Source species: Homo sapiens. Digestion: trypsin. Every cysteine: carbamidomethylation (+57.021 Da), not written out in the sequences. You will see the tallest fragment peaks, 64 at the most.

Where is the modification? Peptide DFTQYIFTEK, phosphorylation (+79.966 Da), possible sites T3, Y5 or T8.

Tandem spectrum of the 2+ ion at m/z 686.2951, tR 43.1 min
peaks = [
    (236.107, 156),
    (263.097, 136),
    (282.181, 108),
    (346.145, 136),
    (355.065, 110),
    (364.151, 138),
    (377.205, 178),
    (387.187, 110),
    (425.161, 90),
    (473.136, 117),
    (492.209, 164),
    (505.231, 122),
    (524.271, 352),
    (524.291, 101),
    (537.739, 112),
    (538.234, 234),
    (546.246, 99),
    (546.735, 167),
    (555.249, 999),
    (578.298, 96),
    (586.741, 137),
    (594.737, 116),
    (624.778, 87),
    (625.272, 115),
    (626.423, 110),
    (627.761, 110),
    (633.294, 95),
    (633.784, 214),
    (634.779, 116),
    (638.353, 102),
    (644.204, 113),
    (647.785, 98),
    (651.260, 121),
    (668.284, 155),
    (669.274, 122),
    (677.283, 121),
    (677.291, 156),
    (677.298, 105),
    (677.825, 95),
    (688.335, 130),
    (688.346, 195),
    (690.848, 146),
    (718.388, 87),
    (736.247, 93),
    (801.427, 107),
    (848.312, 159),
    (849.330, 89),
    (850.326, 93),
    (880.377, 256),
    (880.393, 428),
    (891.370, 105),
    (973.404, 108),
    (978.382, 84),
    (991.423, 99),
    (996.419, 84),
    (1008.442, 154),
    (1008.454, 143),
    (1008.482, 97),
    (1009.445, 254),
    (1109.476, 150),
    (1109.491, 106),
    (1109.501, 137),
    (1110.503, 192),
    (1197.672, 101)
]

The ion evidence from b4 at 492.209, y6 at 880.393 and y7 at 1008.442 matches a modified Y5 and not a modification on T3. What is seen for y3 at 377.205, y4 at 524.271 and b6 at 848.312 fits Y5 and does not fit T8. Site: Y5. Peptide: DFTQY[Phospho]IFTEK.

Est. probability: 99%
Peak identities:
377.205,y3
524.271,y4
880.393,y6
1008.442,y7
1109.491,y8
555.249,y8^2+
364.151,b3
492.209,b4
848.312,b6
991.423,y7-NH3
546.246,y8-H2O^2+
546.735,y8-NH3^2+
677.291,prec-H2O^2+